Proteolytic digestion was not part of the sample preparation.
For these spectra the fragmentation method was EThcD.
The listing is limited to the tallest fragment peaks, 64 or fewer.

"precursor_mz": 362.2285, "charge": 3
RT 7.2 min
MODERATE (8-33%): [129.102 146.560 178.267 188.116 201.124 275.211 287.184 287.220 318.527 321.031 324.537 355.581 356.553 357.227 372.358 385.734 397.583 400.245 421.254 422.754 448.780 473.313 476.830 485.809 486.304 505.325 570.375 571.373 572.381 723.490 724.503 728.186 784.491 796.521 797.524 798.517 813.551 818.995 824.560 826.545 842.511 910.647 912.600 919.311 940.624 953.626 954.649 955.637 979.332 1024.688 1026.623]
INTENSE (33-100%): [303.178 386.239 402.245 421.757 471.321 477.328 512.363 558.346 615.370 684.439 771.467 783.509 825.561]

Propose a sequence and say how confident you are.
ERVRGRAKL
Assignment confidence: 0.99
Runners-up: -

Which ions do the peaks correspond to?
[(303.178, "c(2)"), (356.553, "prec-NH3+++"), (357.227, "a(3)"), (386.239, "c(6)++"), (402.245, "c(3)"), (421.757, "c(7)++"), (471.321, "z(4)"), (485.809, "c(8)++"), (558.346, "c(4)"), (615.370, "c(5)"), (684.439, "z(6)"), (771.467, "c(6)"), (783.509, "z(7)"), (842.511, "c(7)"), (940.624, "z(8)+H"), (955.637, "y(8)")]

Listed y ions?
y8.

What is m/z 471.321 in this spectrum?
The peak at m/z 471.321 comes from z(4), that is, the last 4 residues (RAKL), charge 1+.

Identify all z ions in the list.
z4, z6 and z7.

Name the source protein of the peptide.
Hsp90 co-chaperone Cdc37 (CDC37, Q16543), residues 261 to 269.